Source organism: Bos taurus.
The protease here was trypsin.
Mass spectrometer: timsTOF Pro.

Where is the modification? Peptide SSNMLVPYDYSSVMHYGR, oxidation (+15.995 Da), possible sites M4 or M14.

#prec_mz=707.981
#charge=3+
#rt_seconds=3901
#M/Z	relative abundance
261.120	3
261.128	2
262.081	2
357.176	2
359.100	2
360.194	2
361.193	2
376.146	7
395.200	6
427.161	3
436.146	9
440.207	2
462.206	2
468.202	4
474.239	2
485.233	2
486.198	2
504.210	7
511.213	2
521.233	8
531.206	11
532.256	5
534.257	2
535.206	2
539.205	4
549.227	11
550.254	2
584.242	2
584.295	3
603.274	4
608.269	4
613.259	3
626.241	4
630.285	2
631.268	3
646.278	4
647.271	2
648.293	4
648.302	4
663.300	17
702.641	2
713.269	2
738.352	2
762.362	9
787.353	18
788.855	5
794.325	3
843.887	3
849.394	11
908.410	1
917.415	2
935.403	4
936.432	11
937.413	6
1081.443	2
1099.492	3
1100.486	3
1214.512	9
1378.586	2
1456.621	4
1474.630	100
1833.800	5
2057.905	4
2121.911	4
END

y5 at 663.300, y13(2+) at 787.353 and y12 at 1474.630: consistent with M4, not with M14. SSNM[Oxidation]LVPYDYSSVMHYGR, modified at M4.

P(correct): 0.99
Matched peaks: 261.120 (a3), 262.081 (internal NM[Oxidation]), 360.194 (internal M[Oxidation]LV), 376.146 (internal PYD), 395.200 (y3), 436.146 (b4), 485.233 (b5-64), 521.233 (a5), 532.256 (y4), 539.205 (internal PYDY), 549.227 (b5), 550.254 (y9(2+)), 584.295 (b6-64), 626.241 (internal PYDYS), 630.285 (b6-18), 631.268 (b6-17), 646.278 (y5-17), 648.302 (b6), 663.300 (y5), 713.269 (internal PYDYSS), 762.362 (y6), 787.353 (y13(2+)), 843.887 (y14(2+)), 849.394 (y7), 908.410 (b8), 917.415 (y15(2+)), 936.432 (y8), 1099.492 (y9), 1100.486 (y9 isotope), 1214.512 (y10), 1456.621 (y12-18), 1474.630 (y12), 1833.800 (y15), 2121.911 (precursor)